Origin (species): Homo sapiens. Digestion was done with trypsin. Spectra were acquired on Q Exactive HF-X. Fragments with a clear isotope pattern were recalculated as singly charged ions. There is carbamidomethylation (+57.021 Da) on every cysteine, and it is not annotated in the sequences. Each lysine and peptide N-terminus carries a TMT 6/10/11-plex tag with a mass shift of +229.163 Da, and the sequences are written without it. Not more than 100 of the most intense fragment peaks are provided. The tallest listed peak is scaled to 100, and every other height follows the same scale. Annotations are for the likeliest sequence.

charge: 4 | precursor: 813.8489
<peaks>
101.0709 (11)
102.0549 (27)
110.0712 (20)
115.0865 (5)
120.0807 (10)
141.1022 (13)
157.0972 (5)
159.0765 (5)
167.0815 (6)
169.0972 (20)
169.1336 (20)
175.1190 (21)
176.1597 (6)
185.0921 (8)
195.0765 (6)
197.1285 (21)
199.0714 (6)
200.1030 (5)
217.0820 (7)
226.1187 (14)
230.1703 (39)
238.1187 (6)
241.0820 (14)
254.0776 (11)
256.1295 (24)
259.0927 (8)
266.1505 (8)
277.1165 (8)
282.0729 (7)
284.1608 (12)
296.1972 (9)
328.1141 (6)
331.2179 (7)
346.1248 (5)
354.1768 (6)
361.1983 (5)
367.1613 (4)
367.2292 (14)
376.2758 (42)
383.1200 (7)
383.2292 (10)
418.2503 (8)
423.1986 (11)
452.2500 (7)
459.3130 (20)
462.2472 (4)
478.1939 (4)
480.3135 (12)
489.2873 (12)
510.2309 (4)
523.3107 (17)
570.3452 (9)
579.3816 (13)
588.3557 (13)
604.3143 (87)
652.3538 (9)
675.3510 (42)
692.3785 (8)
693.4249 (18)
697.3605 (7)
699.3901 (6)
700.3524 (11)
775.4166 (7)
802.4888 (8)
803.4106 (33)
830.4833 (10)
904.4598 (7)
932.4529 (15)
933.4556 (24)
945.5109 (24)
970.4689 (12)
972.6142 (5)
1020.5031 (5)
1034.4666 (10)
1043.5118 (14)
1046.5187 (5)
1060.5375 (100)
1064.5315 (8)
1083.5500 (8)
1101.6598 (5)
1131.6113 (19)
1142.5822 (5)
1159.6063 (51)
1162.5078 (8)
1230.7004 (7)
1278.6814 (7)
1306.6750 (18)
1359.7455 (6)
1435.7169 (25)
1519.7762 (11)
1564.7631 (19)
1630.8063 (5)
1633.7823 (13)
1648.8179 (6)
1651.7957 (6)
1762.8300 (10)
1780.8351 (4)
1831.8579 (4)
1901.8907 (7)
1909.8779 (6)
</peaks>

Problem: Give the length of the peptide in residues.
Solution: The peptide is 22 residues long.

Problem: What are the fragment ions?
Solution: 376.2758: y1 | 523.3107: y2 | 652.3538: y3 | 367.2292: b1 | 480.3135: b2 | 579.3816: b3 | 693.4249: b4 | 830.4833: b5 | 945.5109: b6 | 1060.5375: b7 | 1159.6063: b8 | 1306.6750: b9 | 1435.7169: b10 | 1564.7631: b11 | 1651.7957: b12 | 1780.8351: b13 | 1909.8779: b14 | 459.3130: y2-CH4SO | 588.3557: y3-CH4SO | 1043.5118: b7-NH3 | 1142.5822: b8-NH3 | 1633.7823: b12-H2O | 1762.8300: b13-H2O | 802.4888: a5 | 1131.6113: a8 | 1278.6814: a9 | 328.1141: internal EES-H2O | 346.1248: internal EES | 102.0549: E immonium | 110.0712: H immonium | 120.0807: F immonium | 230.1703: tag ion

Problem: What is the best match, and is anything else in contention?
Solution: HIVNHDDVFEESEELS[+79.9663]S[+79.9663]DEEM[+15.9949]K
Probability correct: 0.95
Other contenders: nothing close